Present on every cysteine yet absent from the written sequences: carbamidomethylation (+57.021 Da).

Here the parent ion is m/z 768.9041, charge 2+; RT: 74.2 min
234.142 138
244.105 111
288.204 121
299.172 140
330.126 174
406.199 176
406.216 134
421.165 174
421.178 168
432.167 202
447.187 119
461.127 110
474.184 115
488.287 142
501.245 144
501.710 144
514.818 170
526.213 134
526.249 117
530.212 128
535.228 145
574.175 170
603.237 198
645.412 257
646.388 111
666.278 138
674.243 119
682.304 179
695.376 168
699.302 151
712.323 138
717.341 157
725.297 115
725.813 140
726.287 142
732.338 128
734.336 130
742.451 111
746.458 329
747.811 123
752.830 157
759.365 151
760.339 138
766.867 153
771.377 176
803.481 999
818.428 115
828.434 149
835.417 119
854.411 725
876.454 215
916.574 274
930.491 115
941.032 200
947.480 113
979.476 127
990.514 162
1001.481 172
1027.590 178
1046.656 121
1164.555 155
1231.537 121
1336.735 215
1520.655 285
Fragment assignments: 288.204 y2+ +LR | 645.412 y5+ +PIF | 746.458 y6+ +T | 803.481 y7+ +G | 916.574 y8+ +L | 1336.735 y11+ +EYQ | 330.126 b3+ +EAE | 734.336 b6+ +YQL | 1027.590 y9-NH3+ | 695.376 y12-H2O++ | 603.237 b5-H2O+ | 299.172 internal QLG
Best hit: EAEYQLGTPIFLR
Confidence: 0.99
Modified residues: none | Chemical formula: C71H109N17O21 | Mass error: -3.1 ppm | Share of listed intensity explained: 28% | Bond coverage: 7 of 12 | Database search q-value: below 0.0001 | Observed mass: 1535.794 Da | Residues the ladder does not order: E1-A2, Y4-Q5, P9-F11, L12-R13
Probable co-eluting peptide: WGQYFPNFGTYR, 2+, precursor 768.35. Ions: 535.228 b4+ | 682.304 b5+ | 1001.481 y8+ | 1164.555 y9+

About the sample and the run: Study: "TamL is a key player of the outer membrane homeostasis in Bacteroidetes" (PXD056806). The biological material was derived from Flavobacterium johnsoniae. Recorded for this sample: medium: CYE medium. The proteins were cleaved with trypsin. Run on timsTOF Pro.